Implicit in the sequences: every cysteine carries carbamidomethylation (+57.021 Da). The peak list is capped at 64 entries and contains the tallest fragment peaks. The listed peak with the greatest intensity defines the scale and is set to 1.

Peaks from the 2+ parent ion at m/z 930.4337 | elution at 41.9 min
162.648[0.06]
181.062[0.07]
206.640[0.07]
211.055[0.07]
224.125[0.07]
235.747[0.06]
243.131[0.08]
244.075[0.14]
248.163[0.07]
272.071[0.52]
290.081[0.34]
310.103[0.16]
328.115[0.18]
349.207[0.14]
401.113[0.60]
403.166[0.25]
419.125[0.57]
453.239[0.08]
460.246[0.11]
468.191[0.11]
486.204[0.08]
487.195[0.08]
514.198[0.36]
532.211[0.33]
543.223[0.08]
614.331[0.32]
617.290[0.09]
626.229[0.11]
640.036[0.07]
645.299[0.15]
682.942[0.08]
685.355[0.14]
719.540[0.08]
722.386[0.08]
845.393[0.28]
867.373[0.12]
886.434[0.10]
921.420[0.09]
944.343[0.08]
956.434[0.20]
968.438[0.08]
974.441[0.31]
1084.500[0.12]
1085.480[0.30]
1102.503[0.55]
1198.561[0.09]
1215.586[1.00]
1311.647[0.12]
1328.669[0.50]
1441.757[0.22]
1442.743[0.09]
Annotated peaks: 248.163 -> y2 +TK, 349.207 -> y3 +T, 614.331 -> y5 +HQ, 685.355 -> y6 +A, 845.393 -> y7 +C, 974.441 -> y8 +E, 1102.503 -> y9 +Q, 1215.586 -> y10 +L, 1328.669 -> y11 +L, 1441.757 -> y12 +L, 290.081 -> b2 +EC, 419.125 -> b3 +E, 532.211 -> b4 +L, 645.299 -> b5 +L, 886.434 -> b7 +LQ, 460.246 -> y4-NH3, 956.434 -> y8-H2O, 1084.500 -> y9-H2O, 1085.480 -> y9-NH3, 1198.561 -> y10-NH3, 1311.647 -> y11-NH3, 272.071 -> b2-H2O, 401.113 -> b3-H2O, 514.198 -> b4-H2O, 921.420 -> precursor-H2O++, 403.166 -> int CEL
Possible peptides:
- ECELLLQECAHQTTK: 99%
Modified residues: only the fixed ones
Monoisotopic mass: 1858.8553 Da
Precursor mass error: -1.3 ppm
Matched intensity: 77%
Cleavages seen: 11 of 14
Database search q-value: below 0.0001
Species: Homo sapiens
Order not shown by the fragments: E1-C2, H11-Q12, T14-K15

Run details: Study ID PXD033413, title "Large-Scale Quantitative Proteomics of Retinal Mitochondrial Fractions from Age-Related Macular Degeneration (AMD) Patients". Species: Homo sapiens. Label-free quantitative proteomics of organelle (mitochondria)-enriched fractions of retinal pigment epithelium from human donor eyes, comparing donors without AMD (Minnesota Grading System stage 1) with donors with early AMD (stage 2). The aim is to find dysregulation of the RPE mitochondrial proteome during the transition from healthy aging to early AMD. Sample details: material: retinal pigment epithelium, organelle-enriched fraction; clinical group: early AMD (Minnesota Grading System stage 2). Digestion: trypsin. Instrument = Orbitrap Fusion Lumos.